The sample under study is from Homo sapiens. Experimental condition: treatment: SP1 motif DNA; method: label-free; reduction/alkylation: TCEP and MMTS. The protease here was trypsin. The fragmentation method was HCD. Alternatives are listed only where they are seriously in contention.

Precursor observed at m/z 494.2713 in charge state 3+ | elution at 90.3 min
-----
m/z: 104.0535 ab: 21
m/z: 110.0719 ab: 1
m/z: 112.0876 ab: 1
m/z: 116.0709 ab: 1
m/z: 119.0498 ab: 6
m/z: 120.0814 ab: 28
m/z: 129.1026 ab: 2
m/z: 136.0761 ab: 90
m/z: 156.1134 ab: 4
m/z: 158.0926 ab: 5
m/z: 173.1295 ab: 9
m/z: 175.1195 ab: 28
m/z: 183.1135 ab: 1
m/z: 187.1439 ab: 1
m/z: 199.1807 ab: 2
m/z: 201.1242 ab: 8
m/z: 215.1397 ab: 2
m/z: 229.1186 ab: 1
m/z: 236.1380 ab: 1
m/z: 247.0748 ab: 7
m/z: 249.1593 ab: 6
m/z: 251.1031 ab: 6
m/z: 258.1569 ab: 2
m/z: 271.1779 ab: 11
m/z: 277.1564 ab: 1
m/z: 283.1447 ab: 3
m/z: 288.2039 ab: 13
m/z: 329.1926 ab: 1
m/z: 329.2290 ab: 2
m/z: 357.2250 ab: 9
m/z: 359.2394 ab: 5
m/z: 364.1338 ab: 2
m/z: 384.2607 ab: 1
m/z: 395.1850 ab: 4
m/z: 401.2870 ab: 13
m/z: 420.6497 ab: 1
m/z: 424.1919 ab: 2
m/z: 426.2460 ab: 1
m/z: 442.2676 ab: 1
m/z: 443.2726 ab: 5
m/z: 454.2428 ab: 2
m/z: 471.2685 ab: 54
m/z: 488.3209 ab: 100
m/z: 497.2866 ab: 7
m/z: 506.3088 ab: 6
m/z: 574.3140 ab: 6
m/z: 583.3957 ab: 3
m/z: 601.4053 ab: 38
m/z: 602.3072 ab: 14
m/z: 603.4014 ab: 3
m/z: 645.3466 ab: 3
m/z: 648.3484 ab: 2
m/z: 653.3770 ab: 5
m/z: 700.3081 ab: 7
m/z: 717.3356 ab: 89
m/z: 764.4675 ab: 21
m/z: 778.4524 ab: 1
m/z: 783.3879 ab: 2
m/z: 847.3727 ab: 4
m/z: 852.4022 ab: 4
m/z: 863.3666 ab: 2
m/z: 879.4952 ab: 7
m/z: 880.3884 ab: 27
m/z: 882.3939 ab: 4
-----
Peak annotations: 175.1195 is y1, 288.2039 is y2, 401.2870 is y3, 488.3209 is y4, 601.4053 is y5, 764.4675 is y6, 879.4952 is y7, 258.1569 is b2, 357.2250 is b3, 471.2685 is b4, 236.1380 is b4²⁺, 602.3072 is b5, 717.3356 is b6, 158.0926 is y1-NH3, 271.1779 is y2-NH3, 384.2607 is y3-NH3, 583.3957 is y5-H2O, 454.2428 is b4-NH3, 700.3081 is b6-NH3, 863.3666 is b7-NH3, 329.2290 is a3, 443.2726 is a4, 574.3140 is a5, 173.1295 is int TV-CO, 183.1135 is int TV-H2O, 201.1242 is int TV, 247.0748 is int MD, 249.1593 is int YL-CO, 277.1564 is int YL, 104.0535 is immonium M, 112.0876 is immonium R-NH3, 136.0761 is immonium Y
Sequences that fit:
1) RTVNMDYLSLLR - very high
Error: +3.6 ppm
Matched intensity: 80%
Cleavages seen: 10 of 11
Observed mass: 1479.792 Da
Order not fixed by the main ion series: R1-T2